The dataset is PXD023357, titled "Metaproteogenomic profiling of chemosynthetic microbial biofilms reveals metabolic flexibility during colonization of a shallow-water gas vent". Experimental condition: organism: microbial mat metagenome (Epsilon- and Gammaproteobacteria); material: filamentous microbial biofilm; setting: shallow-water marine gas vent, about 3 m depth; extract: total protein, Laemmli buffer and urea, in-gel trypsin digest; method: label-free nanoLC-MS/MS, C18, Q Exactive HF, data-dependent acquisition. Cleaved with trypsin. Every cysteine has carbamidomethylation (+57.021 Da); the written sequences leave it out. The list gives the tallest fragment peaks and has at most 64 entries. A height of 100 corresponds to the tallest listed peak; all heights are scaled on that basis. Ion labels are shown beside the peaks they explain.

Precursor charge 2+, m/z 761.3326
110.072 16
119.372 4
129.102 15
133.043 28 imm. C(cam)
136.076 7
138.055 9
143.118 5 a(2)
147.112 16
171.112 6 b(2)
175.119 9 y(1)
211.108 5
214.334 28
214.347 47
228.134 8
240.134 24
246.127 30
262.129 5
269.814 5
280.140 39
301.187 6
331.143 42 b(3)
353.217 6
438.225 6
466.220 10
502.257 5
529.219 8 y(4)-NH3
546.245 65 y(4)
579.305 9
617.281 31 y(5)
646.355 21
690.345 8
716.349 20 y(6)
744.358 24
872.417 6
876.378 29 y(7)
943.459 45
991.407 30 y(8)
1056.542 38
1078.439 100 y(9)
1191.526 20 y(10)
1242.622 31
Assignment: VACISN[+0.9840]CVAPCNR
Posterior probability: 0.99
PTMs: deamidation on N6; Formula: C59H100N20O21S3; Error: -1.8 ppm; Intensity explained: 45%; Bonds covered: 9 of 12; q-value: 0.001; Observed mass: 1520.651 Da